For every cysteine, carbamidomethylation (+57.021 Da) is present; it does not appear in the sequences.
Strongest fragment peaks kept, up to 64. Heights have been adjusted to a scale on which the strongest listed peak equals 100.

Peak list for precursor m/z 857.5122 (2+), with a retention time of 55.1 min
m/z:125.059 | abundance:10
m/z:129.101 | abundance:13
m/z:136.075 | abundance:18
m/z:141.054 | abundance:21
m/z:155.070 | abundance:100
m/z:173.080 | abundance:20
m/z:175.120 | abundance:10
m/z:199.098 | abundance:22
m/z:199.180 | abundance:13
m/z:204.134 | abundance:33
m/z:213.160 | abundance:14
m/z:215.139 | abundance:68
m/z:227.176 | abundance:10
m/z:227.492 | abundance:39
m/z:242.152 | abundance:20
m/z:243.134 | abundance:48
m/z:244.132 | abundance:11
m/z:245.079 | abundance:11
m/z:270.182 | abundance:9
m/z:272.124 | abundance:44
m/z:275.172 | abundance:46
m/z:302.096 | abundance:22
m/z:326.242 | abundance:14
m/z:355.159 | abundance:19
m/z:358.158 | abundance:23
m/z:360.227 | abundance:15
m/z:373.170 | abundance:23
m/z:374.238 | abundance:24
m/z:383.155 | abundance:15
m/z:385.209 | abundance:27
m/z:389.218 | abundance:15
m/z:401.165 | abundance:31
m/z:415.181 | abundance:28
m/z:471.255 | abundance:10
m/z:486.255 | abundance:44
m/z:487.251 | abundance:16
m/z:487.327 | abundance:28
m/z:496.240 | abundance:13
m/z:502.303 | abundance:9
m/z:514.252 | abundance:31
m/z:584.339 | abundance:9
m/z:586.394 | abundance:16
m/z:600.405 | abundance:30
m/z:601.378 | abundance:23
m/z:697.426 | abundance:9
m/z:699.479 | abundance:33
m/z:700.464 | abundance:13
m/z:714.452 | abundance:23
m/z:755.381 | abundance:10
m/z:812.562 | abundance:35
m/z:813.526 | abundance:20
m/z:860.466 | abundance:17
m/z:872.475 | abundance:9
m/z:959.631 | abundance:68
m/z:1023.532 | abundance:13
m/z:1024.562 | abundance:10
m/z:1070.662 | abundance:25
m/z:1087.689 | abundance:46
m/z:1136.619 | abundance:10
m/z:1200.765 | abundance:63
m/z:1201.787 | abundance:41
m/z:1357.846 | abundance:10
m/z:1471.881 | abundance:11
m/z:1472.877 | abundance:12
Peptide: IEDGVLQFLVLLVAGK, probability 99%
Mods: none; Molecular formula: C81H136N18O22; Mass error: +1.3 ppm; Explained intensity: 64%; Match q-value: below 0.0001; Source protein: Collagen alpha-3(VI) chain (COL6A3, E1BB91); Residues: 935-950; Observed mass: 1713.010 Da; Stretches of unproven order: I1-E2, G15-K16
Identified fragments: y1-H2O+ (129.10), internal LL-CO (199.18), y2+ (204.13), internal VL (213.16), a2+ (215.14), internal LL (227.18), internal LQ (242.15), b2+ (243.13), internal ED (245.08), internal GVL (270.18), internal DGV (272.12), y3+ (275.17), internal EDG (302.10), internal LVL (326.24), b3+ (358.16), internal FLV (360.23), y4+ (374.24), internal DGVL (385.21), internal LQF (389.22), internal EDGV (401.17), b4+ (415.18), a5+ (486.26), y5+ (487.33), b5-H2O+ (496.24), internal LQFL (502.30), b5+ (514.25), y6+ (600.41), y7+ (699.48), b7+ (755.38), y8+ (812.56), y9+ (959.63), y10-NH3+ (1070.66), y10+ (1087.69), y11+ (1200.77), y14+ (1471.88), y14+ 13C (1472.88)

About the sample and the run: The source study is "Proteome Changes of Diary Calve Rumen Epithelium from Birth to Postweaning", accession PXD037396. This one is from Bos taurus. Experimental condition: strain: Holstein; material: rumen epithelium. Digest: trypsin. MS/MS on Q Exactive HF, fragmentation by HCD.